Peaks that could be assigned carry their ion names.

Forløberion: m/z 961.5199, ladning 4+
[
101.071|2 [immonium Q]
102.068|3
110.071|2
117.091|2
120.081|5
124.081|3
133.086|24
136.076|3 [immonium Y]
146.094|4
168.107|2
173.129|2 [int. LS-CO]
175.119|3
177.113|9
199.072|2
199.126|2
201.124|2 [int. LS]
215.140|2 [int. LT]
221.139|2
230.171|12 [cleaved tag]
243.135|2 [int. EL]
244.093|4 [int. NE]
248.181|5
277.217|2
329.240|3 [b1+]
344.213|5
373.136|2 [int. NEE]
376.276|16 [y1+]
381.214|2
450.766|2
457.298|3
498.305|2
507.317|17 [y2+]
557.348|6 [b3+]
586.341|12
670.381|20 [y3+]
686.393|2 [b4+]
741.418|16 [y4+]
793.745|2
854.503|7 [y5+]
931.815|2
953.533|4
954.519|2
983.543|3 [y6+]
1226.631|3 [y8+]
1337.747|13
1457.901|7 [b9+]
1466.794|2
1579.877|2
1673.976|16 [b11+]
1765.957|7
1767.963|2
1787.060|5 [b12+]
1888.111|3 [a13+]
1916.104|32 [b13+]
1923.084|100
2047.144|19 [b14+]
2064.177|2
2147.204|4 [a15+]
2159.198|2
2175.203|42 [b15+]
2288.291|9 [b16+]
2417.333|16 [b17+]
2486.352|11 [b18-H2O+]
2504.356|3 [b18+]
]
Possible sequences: {"[+229.1629]-VLDELTLSK[+229.1629]TDLEMQIESLNEELAYMK[+229.1629]": "near certain"}
Modifications: a TMT 6/10/11-plex tag on the N-terminus, a TMT 6/10/11-plex tag on K9 and a TMT 6/10/11-plex tag on K27
Chemical formula: C161[13C]12H287N34[15N]3O55S2
Monoisotopic mass: 3842.0553 Da
Backbone bonds with an ion: 19 of 26
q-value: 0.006
Protein: Keratin, type I cytoskeletal 13 (KRT13, P13646)

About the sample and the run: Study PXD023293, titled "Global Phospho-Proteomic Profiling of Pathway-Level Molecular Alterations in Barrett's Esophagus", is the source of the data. The biological source of the sample is Homo sapiens. Conditions of this sample: material: esophageal biopsy; multiplexed: Barrett's esophagus, paired adjacent normal and non-Barrett's control biopsies. Peptides were generated by digestion with trypsin. MS/MS acquired on Q Exactive HF-X. Peaks come from MaxQuant's processed lists, in which most multiply charged fragments are given as 1+.